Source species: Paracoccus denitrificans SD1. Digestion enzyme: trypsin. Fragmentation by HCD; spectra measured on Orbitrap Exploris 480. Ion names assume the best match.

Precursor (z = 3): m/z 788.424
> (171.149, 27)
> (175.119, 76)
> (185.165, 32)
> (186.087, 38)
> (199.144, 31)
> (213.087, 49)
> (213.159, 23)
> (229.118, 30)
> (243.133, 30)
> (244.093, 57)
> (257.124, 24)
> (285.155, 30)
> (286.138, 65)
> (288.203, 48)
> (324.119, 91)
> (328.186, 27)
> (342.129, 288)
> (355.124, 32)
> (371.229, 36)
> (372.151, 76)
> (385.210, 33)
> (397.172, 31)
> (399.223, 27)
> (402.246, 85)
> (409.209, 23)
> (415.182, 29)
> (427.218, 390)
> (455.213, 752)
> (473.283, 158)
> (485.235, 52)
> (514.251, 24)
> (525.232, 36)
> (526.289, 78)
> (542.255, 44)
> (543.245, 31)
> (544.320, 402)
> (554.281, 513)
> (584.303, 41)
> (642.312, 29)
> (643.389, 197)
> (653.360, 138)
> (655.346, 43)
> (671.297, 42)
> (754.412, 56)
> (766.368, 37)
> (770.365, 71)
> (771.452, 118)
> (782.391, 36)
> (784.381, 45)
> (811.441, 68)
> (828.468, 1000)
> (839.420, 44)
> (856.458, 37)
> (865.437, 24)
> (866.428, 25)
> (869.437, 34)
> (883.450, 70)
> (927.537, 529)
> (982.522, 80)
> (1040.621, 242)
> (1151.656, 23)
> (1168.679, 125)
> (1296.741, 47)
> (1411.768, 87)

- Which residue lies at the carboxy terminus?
  R = arginine.

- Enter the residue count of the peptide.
  22 residues long.

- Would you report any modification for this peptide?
  Yes, list cyclisation to pyroglutamate on the N-terminus.

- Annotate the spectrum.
  y1 = 175.119; y2 = 288.203; y3 = 402.246; y4 = 473.283; y5 = 544.320; y6 = 643.389; y7 = 771.452; y8 = 828.468; y9 = 927.537; y10 = 1040.621; y11 = 1168.679; y12 = 1296.741; y13 = 1411.768; b2 = 213.087; b3 = 342.129; b4 = 455.213; b5 = 554.281; b7 = 782.391; b8 = 839.420; y8-NH3 = 811.441; y11-NH3 = 1151.656; b3-H2O = 324.119; a4 = 427.218; a5 = 526.289; int. VV-CO = 171.149; int. IV-CO = 185.165; int. GQ = 186.087; int. VV = 199.144; int. IV = 213.159; int. VE = 229.118; int. EI = 243.133; int. DQ = 244.093; int. QQ = 257.124; int. VGQ = 285.155; int. VEG = 286.138; int. VVE = 328.186; int. DQQ = 372.151; int. VVEG = 385.210; int. VEGI = 399.223; int. EGID = 415.182; int. IDQQ = 485.235

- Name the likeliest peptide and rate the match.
  [Gln->pyro-Glu]-QTEIVVEGIDQQLVGQVAANIR, probability 0.99

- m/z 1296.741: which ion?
  Peak m/z 1296.741 -> y12: the last 12 residues (QQLVGQVAANIR), charge 1+.

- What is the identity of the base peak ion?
  Identity of m/z 828.468: y8 - the last 8 residues (GQVAANIR), charge 1+.

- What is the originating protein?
  Large ribosomal subunit protein uL6 (rplF, A1B042), residues 128 to 149.